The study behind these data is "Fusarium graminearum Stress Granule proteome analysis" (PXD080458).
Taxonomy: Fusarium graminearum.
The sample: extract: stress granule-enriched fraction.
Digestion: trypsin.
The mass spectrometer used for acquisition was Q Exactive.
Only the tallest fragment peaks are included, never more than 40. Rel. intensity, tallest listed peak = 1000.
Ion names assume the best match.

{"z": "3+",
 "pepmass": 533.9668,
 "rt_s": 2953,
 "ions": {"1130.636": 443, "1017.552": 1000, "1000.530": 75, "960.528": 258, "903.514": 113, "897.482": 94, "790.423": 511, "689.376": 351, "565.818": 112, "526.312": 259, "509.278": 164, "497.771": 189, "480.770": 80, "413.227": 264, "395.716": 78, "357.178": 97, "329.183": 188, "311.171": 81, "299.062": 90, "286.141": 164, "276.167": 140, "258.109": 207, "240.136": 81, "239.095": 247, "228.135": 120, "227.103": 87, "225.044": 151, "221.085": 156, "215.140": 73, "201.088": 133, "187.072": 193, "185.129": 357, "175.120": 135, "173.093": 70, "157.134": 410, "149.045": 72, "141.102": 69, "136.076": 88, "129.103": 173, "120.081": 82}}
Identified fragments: 136.076 (imm. Y); 157.134 (a2); 173.093 (internal AE-CO); 175.120 (y1); 185.129 (b2); 187.072 (internal EG); 201.088 (internal AE); 215.140 (internal LT); 228.135 (internal LGG); 258.109 (internal AEG); 276.167 (y2); 286.141 (internal EGV); 329.183 (internal GGLT); 357.178 (internal AEGV); 395.716 (y6++); 413.227 (y3); 480.770 (y8++); 509.278 (y9++); 526.312 (y4); 565.818 (y10++); 689.376 (y5); 790.423 (y6); 903.514 (y7); 960.528 (y8); 1000.530 (y9-NH3); 1017.552 (y9); 1130.636 (y10)
Assignment: IAEGVLGGLTYLHTR (high)
Modified residues: none
Calculated mass: 1598.8780 Da
Error: +0.3 ppm
Bonds covered: 11 of 14
From protein: Protein kinase domain-containing protein (FUG_LOCUS122066, A0A2H3HC68)
Residues the ladder does not order: I1-A2, E3-V5